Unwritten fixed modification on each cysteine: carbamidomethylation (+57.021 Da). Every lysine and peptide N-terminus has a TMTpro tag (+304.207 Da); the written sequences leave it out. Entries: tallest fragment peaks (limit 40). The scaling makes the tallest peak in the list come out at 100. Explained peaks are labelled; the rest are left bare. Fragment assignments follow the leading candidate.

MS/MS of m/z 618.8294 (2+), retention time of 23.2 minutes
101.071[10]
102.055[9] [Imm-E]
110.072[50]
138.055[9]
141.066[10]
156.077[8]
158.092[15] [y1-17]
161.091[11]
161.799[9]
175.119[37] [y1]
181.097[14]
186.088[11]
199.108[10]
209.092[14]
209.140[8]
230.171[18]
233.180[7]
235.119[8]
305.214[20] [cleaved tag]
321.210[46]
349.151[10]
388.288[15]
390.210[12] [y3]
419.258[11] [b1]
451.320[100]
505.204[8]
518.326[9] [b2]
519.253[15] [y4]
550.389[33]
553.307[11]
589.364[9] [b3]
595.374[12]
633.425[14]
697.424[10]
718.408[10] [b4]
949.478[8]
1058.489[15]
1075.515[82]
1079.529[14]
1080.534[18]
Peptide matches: {"NVAEENTR": "99%"}
Elemental formula: C44[13C]7H86N14[15N]2O19
Calculated monoisotopic mass: 1235.6431 Da
Precursor mass error: +1.0 ppm
Source protein: Ubiquitin carboxyl-terminal hydrolase 16 (USP16, Q9Y5T5)
Location: 732-739
Measured neutral mass: 1235.644 Da
Order not fixed by the main ion series: N6-T7

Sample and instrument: The origin of the sample is Homo sapiens. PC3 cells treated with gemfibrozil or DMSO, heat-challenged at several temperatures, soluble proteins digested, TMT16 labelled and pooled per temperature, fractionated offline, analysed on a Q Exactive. Sample conditions: strain: PC3; fraction: 18. Proteins were proteolysed with trypsin. Measured on Q Exactive (HCD).